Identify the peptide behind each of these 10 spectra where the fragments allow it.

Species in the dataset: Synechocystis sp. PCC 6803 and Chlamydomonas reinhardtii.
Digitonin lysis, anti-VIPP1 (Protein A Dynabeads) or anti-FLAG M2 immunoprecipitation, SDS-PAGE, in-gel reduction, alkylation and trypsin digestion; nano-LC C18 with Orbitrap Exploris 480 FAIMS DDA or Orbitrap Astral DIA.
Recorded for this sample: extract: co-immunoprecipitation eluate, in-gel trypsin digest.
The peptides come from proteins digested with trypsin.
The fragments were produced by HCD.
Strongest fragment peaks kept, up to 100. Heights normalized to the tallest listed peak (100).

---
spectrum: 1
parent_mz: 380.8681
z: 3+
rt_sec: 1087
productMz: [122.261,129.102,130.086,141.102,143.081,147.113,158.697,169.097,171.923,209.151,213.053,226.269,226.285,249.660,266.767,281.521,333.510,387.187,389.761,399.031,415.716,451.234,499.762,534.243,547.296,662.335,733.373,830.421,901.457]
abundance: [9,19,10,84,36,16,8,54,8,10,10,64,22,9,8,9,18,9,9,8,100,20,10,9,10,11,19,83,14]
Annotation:
- 129.102: y1-H2O
- 130.086: y1-NH3
- 141.102: internal AP-CO
- 143.081: b2
- 147.113: y1
- 169.097: internal AP
- 333.510: y9+++
- 387.187: y3-H2O
- 415.716: y7++
- 451.234: y8++
- 499.762: y9++
- 534.243: y4
- 662.335: y5
- 733.373: y6
- 830.421: y7
- 901.457: y8
Likeliest peptide: AAPAPAKEEEK (confident)
Formula: C49H81N13O18
Bonds covered: 7 of 10
Protein: Uncharacterized protein (CHLRE_11g478800v5, A0A2K3D8I4)

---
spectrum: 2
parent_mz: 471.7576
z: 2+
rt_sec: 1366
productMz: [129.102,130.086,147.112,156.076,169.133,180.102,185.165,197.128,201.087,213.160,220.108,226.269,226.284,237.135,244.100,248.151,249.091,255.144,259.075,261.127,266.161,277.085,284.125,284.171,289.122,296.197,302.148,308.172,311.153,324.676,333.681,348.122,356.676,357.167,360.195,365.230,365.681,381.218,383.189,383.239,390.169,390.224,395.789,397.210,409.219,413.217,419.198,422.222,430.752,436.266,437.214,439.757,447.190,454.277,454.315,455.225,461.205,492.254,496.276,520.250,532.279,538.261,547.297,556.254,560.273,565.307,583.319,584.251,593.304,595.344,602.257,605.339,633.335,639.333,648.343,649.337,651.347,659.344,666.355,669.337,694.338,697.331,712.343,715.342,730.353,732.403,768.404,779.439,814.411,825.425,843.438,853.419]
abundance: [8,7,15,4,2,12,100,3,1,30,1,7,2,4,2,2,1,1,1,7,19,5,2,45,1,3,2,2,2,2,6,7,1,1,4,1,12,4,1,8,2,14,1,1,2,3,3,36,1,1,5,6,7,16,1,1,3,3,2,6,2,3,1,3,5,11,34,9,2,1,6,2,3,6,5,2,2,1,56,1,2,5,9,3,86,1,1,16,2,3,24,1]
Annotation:
- 129.102: y1-H2O
- 130.086: y1-NH3
- 147.112: y1
- 185.165: a2
- 201.087: internal EA
- 213.160: b2
- 237.135: internal VH
- 249.091: internal M[+15.9949]E-CO
- 259.075: internal M[+15.9949]E-H2O
- 261.127: internal LM[+15.9949]
- 266.161: y2-H2O
- 277.085: internal M[+15.9949]E
- 284.171: y2
- 296.197: b3-CH4SO
- 308.172: internal AVH
- 333.681: y6-CH4SO++
- 348.122: internal M[+15.9949]EA
- 356.676: y6-H2O++
- 357.167: y6-NH3++
- 360.195: b3
- 365.230: y3-H2O
- 365.681: y6++
- 383.239: y3
- 390.169: internal LM[+15.9949]E
- 390.224: y7-CH4SO++
- 413.217: y7-H2O++
- 422.222: y7++
- 436.266: y4-H2O
- 437.214: internal EAVH
- 439.757: prec-CH4SO++
- 447.190: internal M[+15.9949]EAV
- 454.277: y4
- 461.205: internal LM[+15.9949]EA
- 496.276: b5-CH4SO
- 532.279: a5
- 560.273: b5
- 565.307: y5-H2O
- 583.319: y5
- 595.344: b6-CH4SO
- 659.344: b6
- 666.355: y6-CH4SO
- 712.343: y6-H2O
- 730.353: y6
- 732.403: b7-CH4SO
- 779.439: y7-CH4SO
- 825.425: y7-H2O
- 843.438: y7
Likeliest peptide: VLM[+15.9949]EAVHK (confident)
Formula: C41H71N11O12S
Bonds covered: 7 of 7
Protein: Ribosomal protein L19 (CHLRE_02g075700v5, A8IA18)
Protein positions: 137-144

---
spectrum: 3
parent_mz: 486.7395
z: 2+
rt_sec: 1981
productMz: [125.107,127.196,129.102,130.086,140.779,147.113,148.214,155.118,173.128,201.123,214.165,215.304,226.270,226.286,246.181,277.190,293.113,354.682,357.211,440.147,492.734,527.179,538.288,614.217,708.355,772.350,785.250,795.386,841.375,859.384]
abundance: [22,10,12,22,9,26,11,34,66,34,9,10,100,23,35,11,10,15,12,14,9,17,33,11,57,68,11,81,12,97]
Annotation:
- 129.102: y1-H2O
- 130.086: y1-NH3
- 147.113: y1
- 173.128: a2
- 201.123: b2
- 246.181: y2
- 293.113: internal YE
- 357.211: y3-H2O
- 440.147: internal M[+15.9949]YE
- 527.179: internal SM[+15.9949]YE
- 538.288: y4
- 708.355: y6-CH4SO
- 772.350: y6
- 795.386: y7-CH4SO
- 841.375: y7-H2O
- 859.384: y7
Likeliest peptide: LSSM[+15.9949]YEVK (confident)
Formula: C42H69N9O15S
Bonds covered: 5 of 7
Protein: 40S ribosomal protein S24 (CHLRE_10g456200v5, A8I0I1)
Protein positions: 45-52

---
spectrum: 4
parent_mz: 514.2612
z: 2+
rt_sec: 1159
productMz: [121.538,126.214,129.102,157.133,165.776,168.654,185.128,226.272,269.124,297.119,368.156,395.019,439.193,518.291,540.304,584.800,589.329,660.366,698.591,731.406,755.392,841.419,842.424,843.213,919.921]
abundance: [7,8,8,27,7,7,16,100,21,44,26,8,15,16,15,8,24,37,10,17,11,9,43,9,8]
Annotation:
- 129.102: y1-H2O
- 269.124: a4
- 297.119: b4
- 368.156: b5
- 439.193: b6
- 518.291: y5
- 589.329: y6
- 660.366: y7
- 731.406: y8
Likeliest peptide: [-17.0265]-QGGAAAAGGEKK (fairly confident)
Formula: C42H70N14O16
Bonds covered: 4 of 11
Protein: methionine--tRNA ligase (CHLRE_02g087950v5, A0A2K3E124)
Protein positions: 794-805

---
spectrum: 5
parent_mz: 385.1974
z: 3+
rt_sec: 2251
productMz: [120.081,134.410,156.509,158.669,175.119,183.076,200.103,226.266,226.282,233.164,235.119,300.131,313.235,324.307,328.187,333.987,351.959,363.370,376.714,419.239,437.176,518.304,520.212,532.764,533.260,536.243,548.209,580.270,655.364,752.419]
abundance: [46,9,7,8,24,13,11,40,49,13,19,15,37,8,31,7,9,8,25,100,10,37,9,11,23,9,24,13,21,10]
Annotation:
- 120.081: F immonium
- 175.119: y1
- 183.076: b2-NH3
- 200.103: b2
- 235.119: internal PH
- 328.187: y5++
- 376.714: y6++
- 419.239: y3
- 437.176: internal DSPH
- 518.304: y4
- 532.764: y9-H2O++
- 533.260: y9-NH3++
- 655.364: y5
- 752.419: y6
Likeliest peptide: AQDSPHVPFR (confident)
Formula: C51H76N16O15
Bonds covered: 6 of 9
Protein: Kinesin motor domain-containing protein (CHLRE_13g588600v5, A0A2K3D0X3)
Protein positions: 302-311

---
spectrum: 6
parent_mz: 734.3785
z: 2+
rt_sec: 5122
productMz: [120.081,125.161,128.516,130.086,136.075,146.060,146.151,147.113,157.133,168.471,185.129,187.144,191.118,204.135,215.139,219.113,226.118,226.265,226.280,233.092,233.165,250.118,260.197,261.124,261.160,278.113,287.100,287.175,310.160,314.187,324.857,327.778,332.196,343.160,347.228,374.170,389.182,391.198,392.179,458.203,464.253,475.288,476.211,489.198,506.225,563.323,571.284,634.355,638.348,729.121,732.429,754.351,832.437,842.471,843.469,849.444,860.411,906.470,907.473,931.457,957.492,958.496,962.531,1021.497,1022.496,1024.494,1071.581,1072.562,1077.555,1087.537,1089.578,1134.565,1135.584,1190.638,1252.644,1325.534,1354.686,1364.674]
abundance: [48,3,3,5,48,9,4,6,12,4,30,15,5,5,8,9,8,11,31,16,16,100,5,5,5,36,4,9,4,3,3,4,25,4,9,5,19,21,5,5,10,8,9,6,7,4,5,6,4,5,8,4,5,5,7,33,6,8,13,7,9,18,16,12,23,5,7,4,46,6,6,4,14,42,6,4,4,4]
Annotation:
- 130.086: y1-NH3
- 136.075: Y immonium
- 147.113: y1
- 250.118: a2
- 260.197: y2
- 261.124: internal PY
- 278.113: b2
- 343.160: internal DLN
- 347.228: y3
- 374.170: b3-NH3
- 389.182: internal PYQ
- 391.198: b3
- 392.179: internal YLD
- 475.288: y4
- 476.211: internal PYQS
- 489.198: b4-NH3
- 506.225: b4
- 638.348: y5
- 849.444: y7
- 962.531: y8
- 1077.555: y9
- 1190.638: y10
Likeliest peptide: NYLDLNPYQSLK (confident)
Formula: C67H102N16O21
Bonds covered: 9 of 11
Protein: DNA-directed RNA polymerase subunit beta'' (rpoC2, Q7PCJ6)
Protein positions: 2054-2065

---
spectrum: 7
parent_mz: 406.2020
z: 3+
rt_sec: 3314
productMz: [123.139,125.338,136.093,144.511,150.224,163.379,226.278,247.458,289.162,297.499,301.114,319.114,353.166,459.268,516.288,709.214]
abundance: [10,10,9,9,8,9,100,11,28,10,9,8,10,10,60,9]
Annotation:
- 289.162: y3
- 301.114: internal GGGE
- 459.268: y5
- 516.288: y6
Likeliest peptide: DTGGGEALGGLGGR (tentative)

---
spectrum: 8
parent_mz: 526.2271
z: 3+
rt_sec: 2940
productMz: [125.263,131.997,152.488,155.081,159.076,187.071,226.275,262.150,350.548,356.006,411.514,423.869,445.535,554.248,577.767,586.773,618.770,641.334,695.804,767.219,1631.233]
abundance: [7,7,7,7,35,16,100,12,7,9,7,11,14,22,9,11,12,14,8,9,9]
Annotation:
- 159.076: a2
- 187.071: b2
- 262.150: y2
- 554.248: y9++
- 586.773: y10-CH4SO++
- 618.770: y10++
- 641.334: y5
- 695.804: y12++
Likeliest peptide: DAGPESM[+15.9949]TMHLESR (tentative); or DAGPESMTM[+15.9949]HLESR (tentative)
Protein: Eukaryotic translation initiation factor 3 subunit A (CHLRE_13g564250v5, A0A2K3CZ51)
Protein positions: 224-237

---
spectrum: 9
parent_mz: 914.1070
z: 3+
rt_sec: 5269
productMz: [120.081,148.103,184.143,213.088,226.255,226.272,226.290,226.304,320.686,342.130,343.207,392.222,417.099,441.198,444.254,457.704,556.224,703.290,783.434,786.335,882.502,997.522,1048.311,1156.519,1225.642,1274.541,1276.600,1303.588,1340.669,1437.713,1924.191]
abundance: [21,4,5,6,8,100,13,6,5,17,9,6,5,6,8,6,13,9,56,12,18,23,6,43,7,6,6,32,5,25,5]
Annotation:
- 120.081: F immonium
- 213.088: internal PD
- 342.130: internal PDE
- 343.207: y3
- 392.222: y7++
- 441.198: internal PDEV
- 444.254: y4
- 457.704: b9++
- 556.224: internal PDEVD
- 783.434: y7
- 786.335: b8
- 882.502: y8
- 997.522: y9
- 1156.519: b11
- 1225.642: y11
- 1303.588: b12
- 1340.669: y12
- 1437.713: y13
Likeliest peptide: RGAEGEADQLEFPDEVDVPLETPAR (fairly confident)
Formula: C117H182N32O44
Bonds covered: 11 of 24
Protein: Bms1-type G domain-containing protein (CHLRE_16g673700v5, A0A2K3CVJ5)
Protein positions: 569-593

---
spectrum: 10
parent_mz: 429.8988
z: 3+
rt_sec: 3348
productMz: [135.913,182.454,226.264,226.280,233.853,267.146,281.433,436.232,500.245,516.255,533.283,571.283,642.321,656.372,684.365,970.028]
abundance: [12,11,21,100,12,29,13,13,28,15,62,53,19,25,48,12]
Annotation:
- 267.146: y4++
- 500.245: b5
- 533.283: y4
- 571.283: b6
- 656.372: a7
- 684.365: b7
Likeliest peptide: GALEEALAEKEK (leaning)